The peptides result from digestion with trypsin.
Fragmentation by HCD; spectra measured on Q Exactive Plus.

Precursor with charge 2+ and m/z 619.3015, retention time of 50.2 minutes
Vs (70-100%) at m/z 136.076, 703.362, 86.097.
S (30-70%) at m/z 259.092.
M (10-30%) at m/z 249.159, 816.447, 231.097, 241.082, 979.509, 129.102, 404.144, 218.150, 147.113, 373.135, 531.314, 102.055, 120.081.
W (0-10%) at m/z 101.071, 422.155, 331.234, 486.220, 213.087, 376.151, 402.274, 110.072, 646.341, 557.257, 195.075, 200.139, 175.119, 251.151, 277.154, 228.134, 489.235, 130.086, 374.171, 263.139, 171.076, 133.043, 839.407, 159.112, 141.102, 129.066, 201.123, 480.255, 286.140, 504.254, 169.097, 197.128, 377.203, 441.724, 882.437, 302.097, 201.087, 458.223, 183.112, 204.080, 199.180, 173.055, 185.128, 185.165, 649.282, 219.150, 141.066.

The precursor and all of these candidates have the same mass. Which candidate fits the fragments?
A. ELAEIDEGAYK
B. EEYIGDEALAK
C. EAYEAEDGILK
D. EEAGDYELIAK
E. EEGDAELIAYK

B fits best. Matched ions (b and y): 1 for A, 11 for B, 2 for C, 5 for D and 3 for E.

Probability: 99%
What each peak is: 147.113: y1; 218.150: y2; 331.234: y3; 402.274: y4; 531.314: y5; 646.341: y6; 703.362: y7; 816.447: y8; 979.509: y9; 259.092: b2; 422.155: b3; 129.102: y1-H2O; 130.086: y1-NH3; 200.139: y2-H2O; 201.123: y2-NH3; 241.082: b2-H2O; 404.144: b3-H2O; 102.055: a1; 231.097: a2; 173.055: GD internal; 185.128: AL internal; 201.087: EA internal; 249.159: YI-CO internal; 277.154: YI internal; 286.140: IGD internal; 302.097: GDE internal; 373.135: GDEA internal; 86.097: imm L/I; 136.076: imm Y